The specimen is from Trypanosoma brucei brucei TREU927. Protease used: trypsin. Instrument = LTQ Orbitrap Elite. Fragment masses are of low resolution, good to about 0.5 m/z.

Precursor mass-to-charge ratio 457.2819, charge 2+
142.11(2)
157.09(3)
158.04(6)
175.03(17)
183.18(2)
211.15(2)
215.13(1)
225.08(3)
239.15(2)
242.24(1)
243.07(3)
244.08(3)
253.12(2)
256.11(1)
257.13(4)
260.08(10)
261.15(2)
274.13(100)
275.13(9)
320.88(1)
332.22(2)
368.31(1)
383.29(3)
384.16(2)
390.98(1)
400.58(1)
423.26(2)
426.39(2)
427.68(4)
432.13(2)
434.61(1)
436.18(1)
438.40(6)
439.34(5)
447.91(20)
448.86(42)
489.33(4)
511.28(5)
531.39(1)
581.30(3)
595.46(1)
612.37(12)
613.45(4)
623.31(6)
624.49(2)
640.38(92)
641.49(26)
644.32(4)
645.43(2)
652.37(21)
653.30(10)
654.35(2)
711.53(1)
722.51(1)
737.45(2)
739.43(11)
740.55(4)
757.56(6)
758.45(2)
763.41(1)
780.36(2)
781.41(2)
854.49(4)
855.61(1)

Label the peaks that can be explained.
y1 +R at 175.03, y2 +V at 274.13, y5 +IQE at 644.32, y6 +L at 757.56, b3 +RLI at 383.29, b4 +Q at 511.28, b5 +E at 640.38, b6 +V at 739.43, y1-H2O at 157.09, y1-NH3 at 158.04, b5-NH3 at 623.31, a5 at 612.37, b5-NH3 13C at 624.49, b5 13C at 641.49, y5 13C at 645.43, b6 13C at 740.55, y6 13C at 758.45

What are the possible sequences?
RLIQEVR - 99%

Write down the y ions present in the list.
y1, y2, y5 and y6.

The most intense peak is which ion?
Peak at m/z 274.13, assigned y2: the last 2 residues (VR), charge 1+.